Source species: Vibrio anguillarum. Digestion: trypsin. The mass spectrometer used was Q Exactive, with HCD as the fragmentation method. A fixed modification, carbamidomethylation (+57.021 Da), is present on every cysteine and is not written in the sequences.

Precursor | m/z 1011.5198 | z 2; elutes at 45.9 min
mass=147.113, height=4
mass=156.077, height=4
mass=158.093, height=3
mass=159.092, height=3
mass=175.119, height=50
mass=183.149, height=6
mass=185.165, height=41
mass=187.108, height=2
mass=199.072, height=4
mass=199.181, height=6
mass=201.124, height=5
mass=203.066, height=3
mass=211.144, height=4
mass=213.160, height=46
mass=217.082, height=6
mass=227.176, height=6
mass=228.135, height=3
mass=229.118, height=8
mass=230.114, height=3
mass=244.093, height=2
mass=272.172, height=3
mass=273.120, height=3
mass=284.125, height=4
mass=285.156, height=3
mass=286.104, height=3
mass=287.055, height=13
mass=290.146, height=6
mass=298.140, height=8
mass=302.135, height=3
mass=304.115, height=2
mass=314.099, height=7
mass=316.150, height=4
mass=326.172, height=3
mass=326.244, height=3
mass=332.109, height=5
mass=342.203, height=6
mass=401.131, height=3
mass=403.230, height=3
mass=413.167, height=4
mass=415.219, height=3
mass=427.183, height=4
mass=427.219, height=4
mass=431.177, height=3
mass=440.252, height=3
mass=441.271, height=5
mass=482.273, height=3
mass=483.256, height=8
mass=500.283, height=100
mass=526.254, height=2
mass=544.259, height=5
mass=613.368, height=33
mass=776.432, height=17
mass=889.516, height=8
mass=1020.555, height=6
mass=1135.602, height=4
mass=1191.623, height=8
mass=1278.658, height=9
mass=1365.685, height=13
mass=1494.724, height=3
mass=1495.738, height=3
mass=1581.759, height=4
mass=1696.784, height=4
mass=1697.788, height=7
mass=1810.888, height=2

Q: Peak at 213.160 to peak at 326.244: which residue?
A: The spacing comes out at 113.084. That corresponds to leucine or isoleucine (L/I), residue mass 113.084.

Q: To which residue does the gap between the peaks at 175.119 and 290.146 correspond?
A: Gap: 115.027 | Match: aspartate (D) | Residue mass: 115.027

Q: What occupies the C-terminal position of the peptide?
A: R (arginine).

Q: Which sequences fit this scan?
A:
1) VLIDSESSGNMLYLPLDR	99%

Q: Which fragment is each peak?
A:
500.283: y4
175.119: y1
213.160: b2
185.165: a2
613.368: y5
776.432: y6
1365.685: y12
1278.658: y11
229.118: int(ID)
889.516: y7
483.256: y4-NH3
298.140: int(IDS-H2O)
1191.623: y10
314.099: int(DSE-H2O)
1697.788: y15 13C
217.082: int(SE)
342.203: int(LID)
290.146: y2
1020.555: y8
199.181: int(LI-CO)
183.149: int(LP-CO)
227.176: int(LI)
201.124: int(ID-CO)
441.271: b4
332.109: int(DSE)
316.150: int(IDS)
211.144: int(LP)
1696.784: y15
199.072: int(SE-H2O)
1581.759: y14
326.244: b3
403.230: y3
203.066: int(DS)
158.093: y1-NH3
1495.738: y13 13C
286.104: int(SES-H2O)
326.172: int(PLD)
273.120: y2-NH3
482.273: y4-H2O
1494.724: y13
304.115: int(SES)

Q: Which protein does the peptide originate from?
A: Protein HflK (hflK, A0ABR9ZBD9), residues 332 to 349.

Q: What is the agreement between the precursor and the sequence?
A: The error is +5.5 ppm, given a calculated m/z of 1011.5142.

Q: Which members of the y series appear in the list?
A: y1, y2, y3, y4, y5, y6, y7, y8, y10, y11, y12, y13, y14 and y15.